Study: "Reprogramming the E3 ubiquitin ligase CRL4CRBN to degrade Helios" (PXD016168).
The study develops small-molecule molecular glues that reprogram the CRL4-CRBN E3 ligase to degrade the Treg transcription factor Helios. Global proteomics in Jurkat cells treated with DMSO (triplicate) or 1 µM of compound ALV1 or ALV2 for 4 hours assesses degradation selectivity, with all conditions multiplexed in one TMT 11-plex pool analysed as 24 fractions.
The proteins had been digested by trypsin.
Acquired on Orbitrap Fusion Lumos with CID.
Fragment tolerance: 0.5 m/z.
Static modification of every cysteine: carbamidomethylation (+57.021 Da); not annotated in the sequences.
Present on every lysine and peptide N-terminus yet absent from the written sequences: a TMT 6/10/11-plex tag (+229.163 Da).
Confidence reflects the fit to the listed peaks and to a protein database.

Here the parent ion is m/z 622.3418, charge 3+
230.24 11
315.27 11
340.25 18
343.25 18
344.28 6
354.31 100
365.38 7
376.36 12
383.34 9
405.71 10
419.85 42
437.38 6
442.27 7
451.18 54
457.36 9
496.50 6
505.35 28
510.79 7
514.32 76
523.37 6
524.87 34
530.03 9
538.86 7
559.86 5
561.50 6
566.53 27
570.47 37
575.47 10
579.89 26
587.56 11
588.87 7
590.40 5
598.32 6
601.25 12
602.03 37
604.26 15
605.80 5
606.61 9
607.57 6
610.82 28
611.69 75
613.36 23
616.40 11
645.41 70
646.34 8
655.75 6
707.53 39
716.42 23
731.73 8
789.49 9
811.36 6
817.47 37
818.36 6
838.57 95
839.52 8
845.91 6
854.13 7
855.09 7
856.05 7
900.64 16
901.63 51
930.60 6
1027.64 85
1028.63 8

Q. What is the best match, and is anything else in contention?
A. QVLHMPLTAPVCNR 0.99

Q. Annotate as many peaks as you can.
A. 354.31 is b4++, 419.85 is b5++, 457.36 is b2+, 505.35 is y9-H2O++, 514.32 is y9++, 524.87 is b7++, 566.53 is b8-H2O++, 570.47 is b3+, 575.47 is b8++, 579.89 is y10++, 602.03 is b9-H2O++, 610.82 is b9++, 616.40 is precursor-H2O+++, 645.41 is y5+, 646.34 is y5+ isotope, 707.53 is b4+, 716.42 is y6+, 817.47 is y7+, 818.36 is y7+ isotope, 838.57 is b5+, 839.52 is b5+ isotope, 930.60 is y8+, 1027.64 is y9+, 1028.63 is y9+ isotope

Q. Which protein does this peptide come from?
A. Protein NPAT (NPAT, Q14207), residues 967 to 980.

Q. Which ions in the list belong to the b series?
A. b2, b3, b4, b5, b7, b8 and b9.

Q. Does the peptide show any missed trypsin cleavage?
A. None were missed.

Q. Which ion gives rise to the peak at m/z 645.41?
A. For m/z 645.41, the assignment is y5+: the last 5 residues (PVCNR), charge 1+.